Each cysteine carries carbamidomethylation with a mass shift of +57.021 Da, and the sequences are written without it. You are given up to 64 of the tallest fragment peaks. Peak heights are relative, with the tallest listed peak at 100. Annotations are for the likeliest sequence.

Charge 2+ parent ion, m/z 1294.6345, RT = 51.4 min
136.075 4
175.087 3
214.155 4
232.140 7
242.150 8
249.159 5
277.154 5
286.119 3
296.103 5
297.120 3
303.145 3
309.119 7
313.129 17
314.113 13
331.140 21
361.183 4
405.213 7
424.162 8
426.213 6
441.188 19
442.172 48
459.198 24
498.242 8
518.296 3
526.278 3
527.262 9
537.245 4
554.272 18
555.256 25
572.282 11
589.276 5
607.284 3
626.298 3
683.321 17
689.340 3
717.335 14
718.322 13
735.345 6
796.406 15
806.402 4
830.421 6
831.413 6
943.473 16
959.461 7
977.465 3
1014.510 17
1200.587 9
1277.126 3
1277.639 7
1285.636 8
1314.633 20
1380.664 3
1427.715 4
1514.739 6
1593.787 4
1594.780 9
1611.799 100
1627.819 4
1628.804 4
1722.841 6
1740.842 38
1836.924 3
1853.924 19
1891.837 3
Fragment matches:
* 136.075 = immonium Y
* 214.155 = int QI-CO
* 232.140 = y2
* 242.150 = int QI
* 249.159 = int IY-CO
* 277.154 = int IY
* 303.145 = a2
* 313.129 = b2-H2O
* 314.113 = b2-NH3
* 331.140 = b2
* 361.183 = y3
* 405.213 = int QIY
* 441.188 = b3-H2O
* 442.172 = b3-NH3
* 459.198 = b3
* 498.242 = y4
* 518.296 = int QIYI
* 554.272 = b4-H2O
* 555.256 = b4-NH3
* 572.282 = b4
* 607.284 = int W[Oxidation]QIY
* 626.298 = y5
* 683.321 = y6
* 717.335 = b5-H2O
* 718.322 = b5-NH3
* 735.345 = b5
* 796.406 = y7
* 806.402 = y14 2+
* 830.421 = b6-H2O
* 943.473 = y8
* 959.461 = b7-H2O
* 977.465 = b7
* 1014.510 = y9
* 1200.587 = y10
* 1285.636 = parent-H2O 2+
* 1314.633 = y11
* 1427.715 = y12
* 1514.739 = y13
* 1593.787 = y14-H2O
* 1594.780 = y14-NH3
* 1611.799 = y14
* 1722.841 = y15-H2O
* 1740.842 = y15
* 1853.924 = y16
Interpretation: QW[Oxidation]QIYIEPSINWAFLGQHEGR - 75%

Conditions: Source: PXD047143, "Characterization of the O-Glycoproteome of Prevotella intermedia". The sample analysed here came from Prevotella intermedia ATCC 25611 = DSM 20706. Sample details: strain: ATCC 25611. Enzymatic digestion was performed using trypsin. The spectra were recorded on Orbitrap Fusion Lumos.